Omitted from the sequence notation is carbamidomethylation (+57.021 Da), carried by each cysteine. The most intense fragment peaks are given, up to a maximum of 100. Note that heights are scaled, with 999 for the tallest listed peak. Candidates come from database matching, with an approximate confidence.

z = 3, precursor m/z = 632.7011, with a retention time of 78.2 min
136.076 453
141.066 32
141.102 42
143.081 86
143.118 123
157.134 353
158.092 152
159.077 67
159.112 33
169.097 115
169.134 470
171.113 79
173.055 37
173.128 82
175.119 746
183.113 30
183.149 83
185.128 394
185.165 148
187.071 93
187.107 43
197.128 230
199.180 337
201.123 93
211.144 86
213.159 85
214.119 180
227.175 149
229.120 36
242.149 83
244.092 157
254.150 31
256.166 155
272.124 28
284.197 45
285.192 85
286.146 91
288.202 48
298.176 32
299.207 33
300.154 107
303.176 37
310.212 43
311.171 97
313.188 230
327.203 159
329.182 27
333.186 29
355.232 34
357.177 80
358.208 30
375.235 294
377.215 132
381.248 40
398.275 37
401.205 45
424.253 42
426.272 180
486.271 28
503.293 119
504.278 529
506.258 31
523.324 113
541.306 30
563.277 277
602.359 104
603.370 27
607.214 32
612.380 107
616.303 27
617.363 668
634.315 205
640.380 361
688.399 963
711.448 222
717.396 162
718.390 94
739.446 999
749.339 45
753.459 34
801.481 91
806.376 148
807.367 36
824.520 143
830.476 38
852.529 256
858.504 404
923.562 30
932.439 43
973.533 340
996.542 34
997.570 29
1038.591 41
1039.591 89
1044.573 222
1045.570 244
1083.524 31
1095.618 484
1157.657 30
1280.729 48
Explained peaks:
y1 +R	175.12
y2 +L	288.20
y3 +S	375.24
y4 +E	504.28
y5 +I	617.36
y6 +A	688.40
y7 +L	801.48
y8 +G	858.50
y9 +D	973.53
y10 +A	1044.57
y11 +L	1157.66
b2 +VI	213.16
b5 +RDG	541.31
b6 +V	640.38
b7 +V	739.45
b8 +L	852.53
b9 +A	923.56
b10 +D	1038.59
b11 +G	1095.62
y1-NH3	158.09
y3-NH3	358.21
y4-H2O	486.27
a2	185.17
a6	612.38
a7	711.45
GL-CO internal	143.12
LA-CO internal	157.13
AD-CO internal	159.08
GL internal	171.11
DG internal	173.06
SL-CO internal	173.13
SL-H2O internal	183.11
LA internal	185.13
AD internal	187.07
SL internal	201.12
GLA internal	242.15
ADG internal	244.09
GVV internal	256.17
DGV internal	272.12
VLA internal	284.20
LAD internal	300.15
GLAI internal	355.23
LADG internal	357.18
AIES internal	401.21
y10 iso1	1045.57
Rank 1: VIRDGVVLADGLAIESLR - 50%; else VIRDGVVIADGLAIESLR - 50%
The sequence fits with Ile and with Leu.
Observed mass: 1895.081 Da

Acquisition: The sample was prepared from Microbacterium sp. Proteins were separated by SDS-PAGE, gel bands were excised and digested with trypsin, and peptides were analysed by nanoLC-MS/MS with a 180-min gradient on a Q Exactive HF. The sample: strain: HG3. The digesting enzyme was trypsin. Instrument: Q Exactive HF.